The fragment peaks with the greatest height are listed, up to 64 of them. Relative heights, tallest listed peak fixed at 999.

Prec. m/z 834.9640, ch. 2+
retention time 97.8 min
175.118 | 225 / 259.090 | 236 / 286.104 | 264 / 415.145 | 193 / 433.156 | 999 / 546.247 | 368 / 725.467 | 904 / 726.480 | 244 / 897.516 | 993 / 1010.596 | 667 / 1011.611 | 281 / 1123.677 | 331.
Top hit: SSEEIILGDLPAGIVR
Probability correct: 90%
Other possibilities: none close
Elemental formula: C73H125N19O25
Matched intensity: 91%
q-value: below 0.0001
Observed mass: 1667.913 Da
Order taken from the database: S1-E4, G8-D9, L10-V15
Assignments: y_1 = 175.118; y_7 = 725.467; y_9 = 897.516; y_10 = 1010.596; y_11 = 1123.677; b_4 = 433.156; b_5 = 546.247; b_3-H2O = 286.104; b_4-H2O = 415.145; internal EE = 259.090

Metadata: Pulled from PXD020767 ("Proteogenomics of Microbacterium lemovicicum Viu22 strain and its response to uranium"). Derived from Microbacterium sp. LEw-1055. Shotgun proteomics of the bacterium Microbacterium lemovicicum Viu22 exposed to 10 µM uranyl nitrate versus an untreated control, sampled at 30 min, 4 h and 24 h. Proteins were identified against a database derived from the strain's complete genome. Sample conditions: strain: Viu22. The enzyme used for digestion was trypsin. Acquired on Q Exactive HF.